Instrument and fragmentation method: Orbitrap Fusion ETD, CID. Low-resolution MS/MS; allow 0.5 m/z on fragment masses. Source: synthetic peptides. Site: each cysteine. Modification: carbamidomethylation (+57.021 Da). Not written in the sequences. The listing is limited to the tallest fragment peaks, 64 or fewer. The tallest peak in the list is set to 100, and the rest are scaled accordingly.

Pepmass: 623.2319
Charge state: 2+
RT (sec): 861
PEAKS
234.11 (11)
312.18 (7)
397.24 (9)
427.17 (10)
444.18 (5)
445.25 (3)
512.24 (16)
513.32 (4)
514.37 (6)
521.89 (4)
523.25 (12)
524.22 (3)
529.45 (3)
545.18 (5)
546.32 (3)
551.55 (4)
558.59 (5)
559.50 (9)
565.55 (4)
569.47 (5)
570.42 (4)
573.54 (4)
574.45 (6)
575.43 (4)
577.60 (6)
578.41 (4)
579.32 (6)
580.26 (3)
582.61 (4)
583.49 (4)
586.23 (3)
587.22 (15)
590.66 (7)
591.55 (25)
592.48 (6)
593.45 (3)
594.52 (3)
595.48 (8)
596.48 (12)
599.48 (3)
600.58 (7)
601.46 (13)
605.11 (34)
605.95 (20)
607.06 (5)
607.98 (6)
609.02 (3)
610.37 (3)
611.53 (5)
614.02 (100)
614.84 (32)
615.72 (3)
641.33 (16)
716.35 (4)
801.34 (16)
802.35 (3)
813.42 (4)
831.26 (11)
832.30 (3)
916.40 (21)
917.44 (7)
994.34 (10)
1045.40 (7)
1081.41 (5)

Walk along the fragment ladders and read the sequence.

Neutral mass 1244.449 Da (precursor m/z 623.2319, 2+).

Stepping through the y ions from the C-terminus, beginning from water plus a proton (19.018):
y2 234.11: +215.09 = maybe K/Q + S, or N + T; order not shown
y3 397.24: +163.13 = Y
y4 512.24: +115.00 = D
y5 641.33: +129.09 = E
y6 801.34: +160.01 = C(+57.02)
y7 916.40: +115.06 = D
y8 1045.40: +129.00 = E
Last y ion to MH+: 200.06 = maybe A + E, or L/I + S, or T + V; order not shown

Putting the steps together: {200.06}EDCEDY{215.09}. This is not a full sequence.

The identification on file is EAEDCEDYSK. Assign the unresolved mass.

200.06 = EA (calculated 200.080)
215.09 = SK (calculated 215.127)
The peptide's calculated mass is 1244.450 Da.

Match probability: 0.99
Peak annotations: 614.02 (precursor-H2O++); 605.11 (b_5+); 916.40 (y_7+); 801.34 (y_6+); 512.24 (y_4+); 641.33 (y_5+); 587.22 (b_5-H2O+); 523.25 (y_8++); 831.26 (b_7-H2O+); 234.11 (y_2+); 427.17 (b_4-H2O+); 994.34 (b_8-H2O+); 397.24 (y_3+); 917.44 (y_7+ iso1); 312.18 (b_3-H2O+); 1045.40 (y_8+); 1081.41 (b_9-H2O+); 513.32 (y_4+ iso1); 832.30 (b_7-H2O+ iso1); 802.35 (y_6+ iso1)